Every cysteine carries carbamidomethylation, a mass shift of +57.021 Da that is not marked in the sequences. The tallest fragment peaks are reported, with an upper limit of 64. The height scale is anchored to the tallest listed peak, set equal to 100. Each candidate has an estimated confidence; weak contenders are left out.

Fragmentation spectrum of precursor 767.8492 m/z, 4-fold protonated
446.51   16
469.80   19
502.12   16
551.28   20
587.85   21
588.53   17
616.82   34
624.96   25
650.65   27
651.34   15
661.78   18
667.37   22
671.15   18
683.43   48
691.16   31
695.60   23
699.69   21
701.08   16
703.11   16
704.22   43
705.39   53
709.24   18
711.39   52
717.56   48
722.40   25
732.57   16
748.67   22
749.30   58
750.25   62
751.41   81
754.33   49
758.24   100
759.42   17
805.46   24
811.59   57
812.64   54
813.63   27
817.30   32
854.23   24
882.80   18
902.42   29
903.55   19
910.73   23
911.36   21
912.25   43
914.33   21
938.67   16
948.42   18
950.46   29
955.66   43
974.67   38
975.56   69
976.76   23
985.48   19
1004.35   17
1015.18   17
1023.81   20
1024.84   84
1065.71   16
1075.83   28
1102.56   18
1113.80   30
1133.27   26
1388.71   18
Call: AHLNEPEFYM[+15.9949]QCGNIEVTNGGSDTLAGK (0.90)
PTMs: oxidation on M10; Molecular formula: C129H198N36O47S2; Monoisotopic mass: 3067.3652 Da; Precursor mass error: +0.8 ppm; Protein match: lytic cellulose monooxygenase (C4-dehydrogenating) (HYQ45_006245, A0A8I2ZQH3); Protein positions: 189-216
What each peak is:
| m/z | ion |
|---|---|
| 469.80 | b8²⁺ |
| 551.28 | b9²⁺ |
| 624.96 | b10²⁺ or y13²⁺ |
| 691.16 | y7 |
| 805.46 | y9 |
| 854.23 | b14²⁺ |
| 911.36 | b15²⁺ or y18²⁺ |
| 975.56 | b16²⁺ |
| 1024.84 | b17²⁺ |
| 1075.83 | b18²⁺ |
| 1102.56 | y12-NH3 |
| 1388.71 | b25-H2O²⁺ |

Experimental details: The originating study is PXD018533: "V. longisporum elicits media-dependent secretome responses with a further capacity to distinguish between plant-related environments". Sample species: Verticillium longisporum. Digestion protease: trypsin. Mass spectrometer LTQ Orbitrap Velos, fragmentation CID. MS2 resolution: low (0.5 m/z tolerance).